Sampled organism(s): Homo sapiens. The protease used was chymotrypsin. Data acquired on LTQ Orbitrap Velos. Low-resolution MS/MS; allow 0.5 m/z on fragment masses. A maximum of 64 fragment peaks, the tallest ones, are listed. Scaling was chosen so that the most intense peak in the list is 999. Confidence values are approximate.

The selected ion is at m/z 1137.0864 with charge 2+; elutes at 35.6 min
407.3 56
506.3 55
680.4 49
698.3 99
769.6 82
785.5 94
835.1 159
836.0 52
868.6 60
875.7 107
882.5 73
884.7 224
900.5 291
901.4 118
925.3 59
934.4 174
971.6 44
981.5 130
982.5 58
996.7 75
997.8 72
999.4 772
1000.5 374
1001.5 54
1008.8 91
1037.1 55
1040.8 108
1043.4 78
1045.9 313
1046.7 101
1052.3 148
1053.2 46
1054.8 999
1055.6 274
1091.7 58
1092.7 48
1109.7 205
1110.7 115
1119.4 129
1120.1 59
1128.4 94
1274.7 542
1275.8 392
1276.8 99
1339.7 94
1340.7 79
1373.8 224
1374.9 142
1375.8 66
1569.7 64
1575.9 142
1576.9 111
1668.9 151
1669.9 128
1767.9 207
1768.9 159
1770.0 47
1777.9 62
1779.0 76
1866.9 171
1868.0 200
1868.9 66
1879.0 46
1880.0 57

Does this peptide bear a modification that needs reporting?
No reportable modification.

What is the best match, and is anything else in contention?
VASHTSDSDVPSGVTEVVVKLF (confidence 0.99)

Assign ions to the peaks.
407.3 (y3) | 506.3 (y4) | 680.4 (b7-H2O) | 698.3 (b7) | 785.5 (b16++ or b8) | 835.1 (b17++) | 882.5 (b9-H2O) | 884.7 (b18++) | 900.5 (b9) | 901.4 (b9 iso1) | 934.4 (y8 or b19++) | 981.5 (b10-H2O) | 982.5 (b10-H2O iso1) | 999.4 (b10) | 1000.5 (b10 iso1) | 1008.8 (y19++) | 1052.3 (y20++) | 1054.8 (b21++) | 1128.4 (precursor-H2O++) | 1274.7 (y12) | 1275.8 (y12 iso1) | 1339.7 (b14) | 1340.7 (b14 iso1) | 1373.8 (y13) | 1374.9 (y13 iso1) | 1569.7 (b16) | 1575.9 (y15) | 1576.9 (y15 iso1) | 1767.9 (b18) | 1768.9 (b18 iso1) | 1777.9 (y17) | 1779.0 (y17 iso1) | 1866.9 (b19) | 1868.0 (b19 iso1) | 1879.0 (y18) | 1880.0 (y18 iso1)

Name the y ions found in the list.
y3, y4, y12, y13, y15, y17, y18, y19 and y20.

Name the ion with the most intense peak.
The signal at m/z 1054.8 corresponds to b21++, namely the first 21 residues (VASHTSDSDVPSGVTEVVVKL), charge 2+.